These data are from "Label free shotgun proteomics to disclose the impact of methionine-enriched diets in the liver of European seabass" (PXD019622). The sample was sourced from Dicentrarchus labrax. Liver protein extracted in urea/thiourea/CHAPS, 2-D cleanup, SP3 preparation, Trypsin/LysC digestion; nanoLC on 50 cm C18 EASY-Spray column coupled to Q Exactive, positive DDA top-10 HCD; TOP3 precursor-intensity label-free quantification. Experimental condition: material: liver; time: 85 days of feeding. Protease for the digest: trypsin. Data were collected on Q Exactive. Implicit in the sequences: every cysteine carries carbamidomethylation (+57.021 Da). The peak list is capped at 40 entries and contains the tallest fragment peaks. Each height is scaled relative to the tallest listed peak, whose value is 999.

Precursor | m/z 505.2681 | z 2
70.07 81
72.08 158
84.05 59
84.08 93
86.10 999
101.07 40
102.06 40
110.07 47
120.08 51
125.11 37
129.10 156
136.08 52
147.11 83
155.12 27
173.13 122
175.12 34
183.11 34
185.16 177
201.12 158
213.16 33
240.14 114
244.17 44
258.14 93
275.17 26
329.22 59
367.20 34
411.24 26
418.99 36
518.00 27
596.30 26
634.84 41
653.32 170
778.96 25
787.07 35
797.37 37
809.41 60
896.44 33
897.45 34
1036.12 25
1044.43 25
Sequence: LSGVGSSFQK
Probability: 99%
Competing matches: nothing close
Modified residues: none
Monoisotopic mass: 1008.5240 Da
Cleavages seen: 7 of 9
Observed mass: 1008.522 Da
Stretches of unproven order: S6-F8
Peak labels:
72.08 → V immonium
84.05 → Q-NH3 immonium
84.08 → K-NH3 immonium
86.10 → L/I immonium
101.07 → Q immonium
120.08 → F immonium
129.10 → y1-H2O
147.11 → y1
173.13 → a2
183.11 → b2-H2O
201.12 → b2
240.14 → b3-H2O
258.14 → b3
275.17 → y2
596.30 → y5
653.32 → y6
809.41 → y8
896.44 → y9
897.45 → y9 iso1